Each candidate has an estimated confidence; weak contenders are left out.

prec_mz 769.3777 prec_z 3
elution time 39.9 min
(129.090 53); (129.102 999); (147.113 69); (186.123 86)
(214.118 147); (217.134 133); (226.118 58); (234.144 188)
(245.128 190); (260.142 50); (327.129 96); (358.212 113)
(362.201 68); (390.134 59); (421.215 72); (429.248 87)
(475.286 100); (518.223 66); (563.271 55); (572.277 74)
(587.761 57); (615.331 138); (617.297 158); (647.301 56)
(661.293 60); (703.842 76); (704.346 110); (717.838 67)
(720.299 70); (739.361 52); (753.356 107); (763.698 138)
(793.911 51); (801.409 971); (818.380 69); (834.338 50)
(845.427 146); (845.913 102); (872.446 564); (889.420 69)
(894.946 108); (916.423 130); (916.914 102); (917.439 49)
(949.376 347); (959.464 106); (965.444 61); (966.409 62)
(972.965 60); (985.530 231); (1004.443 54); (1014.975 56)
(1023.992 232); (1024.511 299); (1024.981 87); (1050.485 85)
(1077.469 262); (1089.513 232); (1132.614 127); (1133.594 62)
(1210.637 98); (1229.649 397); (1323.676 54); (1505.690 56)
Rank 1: KMEEVCGGDKPFLAPNDLQSK - firm, 99%
Error: +1.3 ppm
Matched intensity: 79%
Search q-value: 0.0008
From protein: Atlastin-1 (Atl1, Q8BH66)
Protein positions: 370-390
Species: Mus musculus
Residues the ladder does not order: N16-D17
Fragment annotation:
- 147.11: y1
- 234.14: y2
- 362.20: y3
- 475.29: y4
- 704.35: y6
- 801.41: y7
- 872.45: y8
- 985.53: y9
- 1132.61: y10
- 1229.65: y11
- 615.33: y11(2+)
- 793.91: y15(2+)
- 845.43: y16(2+)
- 894.95: y17(2+)
- 959.46: y18(2+)
- 1023.99: y19(2+)
- 1089.51: y20(2+)
- 260.14: b2
- 518.22: b4
- 617.30: b5
- 720.30: b6
- 834.34: b8
- 949.38: b9
- 1077.47: b10
- 587.76: b11(2+)
- 661.29: b12(2+)
- 717.84: b13(2+)
- 1505.69: b14
- 753.36: b14(2+)
- 916.42: b17(2+)
- 972.97: b18(2+)
- 129.10: y1-18
- 1014.98: y19-18(2+)
- 763.70: precursor-17(3+)
- 217.13: int PF-28
- 245.13: int PF
- 327.13: int PND
- 358.21: int PFL
- 390.13: int MEE
- 429.25: int PFLA

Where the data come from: Species in the dataset: Homo sapiens and Mus musculus. Conditions of this sample: strain: C57BL/6; material: cerebellum; genotype: wild type; extract: whole tissue lysate (8 M urea); method: Orbitrap Exploris 480. The protein sample was treated with trypsin for digestion. The method of fragmentation was HCD.